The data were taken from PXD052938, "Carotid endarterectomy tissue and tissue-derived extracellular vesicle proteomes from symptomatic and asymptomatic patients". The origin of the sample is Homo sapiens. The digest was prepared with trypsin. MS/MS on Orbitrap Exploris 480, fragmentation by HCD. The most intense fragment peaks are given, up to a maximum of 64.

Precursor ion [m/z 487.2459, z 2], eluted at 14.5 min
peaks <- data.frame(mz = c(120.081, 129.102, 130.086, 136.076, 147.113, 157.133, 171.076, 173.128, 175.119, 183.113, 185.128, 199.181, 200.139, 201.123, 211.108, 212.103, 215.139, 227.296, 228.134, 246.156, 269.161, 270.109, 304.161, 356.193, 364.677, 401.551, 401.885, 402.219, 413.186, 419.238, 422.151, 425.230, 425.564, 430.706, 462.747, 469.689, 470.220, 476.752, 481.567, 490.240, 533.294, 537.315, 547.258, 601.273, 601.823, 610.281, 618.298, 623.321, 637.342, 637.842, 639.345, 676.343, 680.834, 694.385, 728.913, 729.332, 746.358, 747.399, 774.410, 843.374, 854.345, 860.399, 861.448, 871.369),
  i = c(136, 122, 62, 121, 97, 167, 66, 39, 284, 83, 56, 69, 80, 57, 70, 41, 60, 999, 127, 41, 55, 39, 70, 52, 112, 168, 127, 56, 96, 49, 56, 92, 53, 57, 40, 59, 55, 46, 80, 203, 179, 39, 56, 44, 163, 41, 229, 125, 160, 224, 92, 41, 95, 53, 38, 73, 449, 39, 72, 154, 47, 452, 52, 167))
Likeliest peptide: INQQWER (secure, 99%)
Modified residues: none
Calculated monoisotopic mass: 972.4777 Da
Precursor error: -0.5 ppm
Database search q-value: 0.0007
Protein: Fibronectin (FN1, P02751)
Protein positions: 61-67
Organism: Homo sapiens
Measured neutral mass: 972.477 Da
Peptide ends: one end was not made by the enzyme
Stretches of unproven order: none
Assignments: 175.119 -> y1, 304.161 -> y2, 490.240 -> y3, 618.298 -> y4, 746.358 -> y5, 860.399 -> y6, 430.706 -> y6++, 228.134 -> b2, 356.193 -> b3, 601.273 -> y4-NH3, 729.332 -> y5-NH3, 364.677 -> y5-H2O++, 843.374 -> y6-NH3, 211.108 -> b2-NH3, 200.139 -> a2